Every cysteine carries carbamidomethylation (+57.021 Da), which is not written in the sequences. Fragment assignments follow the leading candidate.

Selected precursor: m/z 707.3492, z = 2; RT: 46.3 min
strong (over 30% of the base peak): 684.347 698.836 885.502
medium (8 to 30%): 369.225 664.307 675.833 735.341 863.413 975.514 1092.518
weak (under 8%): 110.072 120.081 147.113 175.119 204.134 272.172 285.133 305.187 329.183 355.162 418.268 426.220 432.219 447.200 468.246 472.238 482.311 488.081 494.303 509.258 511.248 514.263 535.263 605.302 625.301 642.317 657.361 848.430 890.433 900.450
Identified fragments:
imm. F	120.081
y1	175.119
b8-H2O²⁺	472.238
b4	514.263
y5	625.301
b5	642.317
p-NH3²⁺	698.836
b7	890.433
y7	900.450
b9	1092.518
Possible sequences:
1. RIS(fo)EQFTAMFR, probability 0.35
2. (fo)-RISEQFTAMFR, probability 0.25
3. anything else, probability 0.40
Observed mass: 1412.684 Da

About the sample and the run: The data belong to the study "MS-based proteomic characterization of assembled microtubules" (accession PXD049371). Sampled organism(s): Bos taurus. Microtubules pelleted, depolymerized, seeds removed; supernatant or tubulin stacked in NuPAGE gel, in-gel trypsin digestion; nanoLC C18 60 min gradient, Q Exactive HF MS/MS. Recorded for this sample: material: purified brain tubulin; treatment: none (purified tubulin). The digest was prepared with trypsin. Source instrument: Q Exactive HF.